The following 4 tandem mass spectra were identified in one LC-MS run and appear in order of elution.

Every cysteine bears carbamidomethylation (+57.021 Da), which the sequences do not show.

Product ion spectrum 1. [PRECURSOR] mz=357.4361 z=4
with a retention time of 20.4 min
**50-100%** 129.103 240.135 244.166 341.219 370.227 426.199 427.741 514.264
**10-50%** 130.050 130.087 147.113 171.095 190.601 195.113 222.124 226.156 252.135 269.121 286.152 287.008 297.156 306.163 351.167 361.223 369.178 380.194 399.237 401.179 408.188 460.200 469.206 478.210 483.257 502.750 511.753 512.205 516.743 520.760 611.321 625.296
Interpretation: EKEGEDERLPPK
Confidence: very likely
Mods: none
Elemental formula: C60H99N17O23
Explained intensity: 63%
Neutral mass: 1425.715 Da
Matched peaks: {"y1-H2O": 129.103, "y1-NH3": 130.087, "y1": 147.113, "PP internal": 195.113, "y2-H2O": 226.156, "b2-H2O": 240.135, "y2": 244.166, "ER internal": 286.152, "y3": 341.219, "y6-H2O++": 361.223, "b3-H2O": 369.178, "y6++": 370.227, "ERL internal": 399.237, "DER internal": 401.179, "b4-H2O": 426.199, "y7++": 427.741, "b8-H2O++": 478.210, "y8-H2O++": 483.257, "DERL internal": 514.264}

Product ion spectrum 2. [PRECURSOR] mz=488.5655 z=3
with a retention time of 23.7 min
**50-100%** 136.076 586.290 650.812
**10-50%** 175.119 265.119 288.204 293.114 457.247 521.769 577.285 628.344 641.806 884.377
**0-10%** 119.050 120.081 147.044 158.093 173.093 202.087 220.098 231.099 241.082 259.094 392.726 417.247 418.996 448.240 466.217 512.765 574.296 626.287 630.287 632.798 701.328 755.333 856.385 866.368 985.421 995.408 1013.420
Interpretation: YEEEERPNEIR
Confidence: near certain
Mods: none
Elemental formula: C61H94N18O24
Explained intensity: 86%
Neutral mass: 1462.675 Da
Matched peaks: {"Y immonium": 136.076, "y1-NH3": 158.093, "y1": 175.119, "EE-CO internal": 231.099, "EE-H2O internal": 241.082, "EE internal": 259.094, "a2": 265.119, "y2": 288.204, "b2": 293.114, "y6++": 392.726, "y3": 417.247, "y7-H2O++": 448.240, "y7++": 457.247, "y8-H2O++": 512.765, "y8++": 521.769, "y9-H2O++": 577.285, "y9++": 586.290, "y5": 628.344, "y10-H2O++": 641.806, "y10++": 650.812}

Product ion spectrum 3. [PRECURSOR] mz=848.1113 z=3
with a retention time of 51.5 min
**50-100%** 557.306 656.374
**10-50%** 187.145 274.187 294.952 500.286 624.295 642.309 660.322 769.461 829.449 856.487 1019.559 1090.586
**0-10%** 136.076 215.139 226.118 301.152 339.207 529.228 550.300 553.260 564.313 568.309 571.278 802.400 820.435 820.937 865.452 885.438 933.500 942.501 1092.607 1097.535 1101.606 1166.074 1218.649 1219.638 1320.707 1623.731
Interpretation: TLSTDAAPQPGLATQAYSLVGPEVR
Confidence: near certain
Mods: none
Elemental formula: C111H180N30O38
Explained intensity: 81%
Neutral mass: 2541.312 Da
Matched peaks: {"Y immonium": 136.076, "a2": 187.145, "b2": 215.139, "PQ internal": 226.118, "y2": 274.187, "ATQ internal": 301.152, "y4": 500.286, "y5": 557.306, "PQPGLA internal": 564.313, "PGLATQ internal": 568.309, "b6-H2O": 571.278, "b7-H2O": 642.309, "y6": 656.374, "b7": 660.322, "y7": 769.461, "y16-H2O++": 820.435, "y16-NH3++": 820.937, "y16++": 829.449, "y8": 856.487, "b9": 885.438, "y18-NH3++": 933.500, "y9": 1019.559, "y10": 1090.586, "y11": 1218.649}

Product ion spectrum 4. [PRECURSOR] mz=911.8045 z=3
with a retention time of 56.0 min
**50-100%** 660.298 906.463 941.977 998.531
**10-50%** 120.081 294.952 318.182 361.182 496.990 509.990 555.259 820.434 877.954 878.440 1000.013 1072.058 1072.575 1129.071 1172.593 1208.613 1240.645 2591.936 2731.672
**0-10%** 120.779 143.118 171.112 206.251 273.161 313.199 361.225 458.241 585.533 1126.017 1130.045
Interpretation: VAFASNFLAGDASLQIEPLKPSDEGR at M+1
Confidence: very likely
Mods: none
Elemental formula: C121H190N32O40
Explained intensity: 72%
Neutral mass: 2732.392 Da (M+1 peak)
Matched peaks: {"F immonium": 120.081, "a2": 143.118, "b2": 171.112, "b3": 318.182, "y3": 361.182, "b5-H2O": 458.241, "y6": 660.298, "y15++": 820.434, "y16++": 877.954, "y25+++": 878.440, "y17++": 906.463, "y18++": 941.977, "y9": 998.531, "y20++": 1072.058, "y21++": 1129.071, "y22++": 1172.593, "y11": 1240.645}

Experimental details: Material from Homo sapiens was analysed. Protein cleavage by trypsin. The experiment used HCD for fragmentation.